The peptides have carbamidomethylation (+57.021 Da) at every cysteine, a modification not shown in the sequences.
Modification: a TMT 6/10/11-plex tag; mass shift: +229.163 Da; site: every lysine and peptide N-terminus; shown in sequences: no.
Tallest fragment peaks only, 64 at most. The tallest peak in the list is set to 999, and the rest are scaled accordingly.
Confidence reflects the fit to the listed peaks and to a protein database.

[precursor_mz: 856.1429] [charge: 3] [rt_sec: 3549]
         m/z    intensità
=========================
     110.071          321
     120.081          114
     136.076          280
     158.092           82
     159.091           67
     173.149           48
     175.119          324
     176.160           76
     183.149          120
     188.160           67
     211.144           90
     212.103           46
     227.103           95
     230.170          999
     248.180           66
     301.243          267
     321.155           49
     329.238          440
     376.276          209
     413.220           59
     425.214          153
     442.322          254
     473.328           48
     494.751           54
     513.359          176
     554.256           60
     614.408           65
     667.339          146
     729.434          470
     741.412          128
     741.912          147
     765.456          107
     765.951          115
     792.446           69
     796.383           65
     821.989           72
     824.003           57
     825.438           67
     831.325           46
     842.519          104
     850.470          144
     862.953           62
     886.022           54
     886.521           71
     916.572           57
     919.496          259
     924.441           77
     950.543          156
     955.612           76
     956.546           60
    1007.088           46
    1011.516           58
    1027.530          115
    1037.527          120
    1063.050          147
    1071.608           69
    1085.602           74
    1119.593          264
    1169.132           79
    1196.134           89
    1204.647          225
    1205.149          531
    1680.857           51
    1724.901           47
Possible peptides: {"VIATDINESKLQELESYR": "99%"}
Precursor error: +0.5 ppm | Explained intensity: 68% | Backbone bonds with an ion: 14 of 17 | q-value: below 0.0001 | Stretches of unproven order: N7-E8, S9-K10, S16-Y17
Peak annotations: 136.076 (imm(Y)), 158.092 (y1-NH3), 175.119 (y1), 230.170 (whole tag), 301.243 (a1), 321.155 (y2-NH3), 329.238 (b1), 425.214 (y3), 442.322 (b2), 513.359 (b3), 554.256 (y4), 614.408 (b4), 667.339 (y5), 729.434 (b5), 741.412 (y10 2+), 741.912 (y10 2+ 13C), 765.456 (b10 2+), 765.951 (b10 2+ 13C), 796.383 (y6), 821.989 (b11 2+), 842.519 (b6), 850.470 (precursor-NH3 3+), 862.953 (y12 2+), 886.022 (b12 2+), 886.521 (b12 2+ 13C), 919.496 (y13 2+), 924.441 (y7), 950.543 (b13 2+), 1007.088 (b14 2+), 1027.530 (y15 2+), 1037.527 (y8), 1063.050 (y16 2+), 1071.608 (b15 2+), 1085.602 (b8), 1119.593 (y17 2+), 1724.901 (y12)

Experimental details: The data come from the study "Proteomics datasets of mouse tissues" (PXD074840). The specimen is from Mus musculus. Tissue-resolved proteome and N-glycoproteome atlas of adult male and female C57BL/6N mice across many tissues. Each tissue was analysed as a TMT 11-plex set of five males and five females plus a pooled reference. Sample conditions: strain: C57BL/6N; sex: male and female mixed in TMT set. Enzyme used for proteolysis: trypsin. The peptide ions were fragmented by HCD; the mass spectrometer was Orbitrap Exploris 240.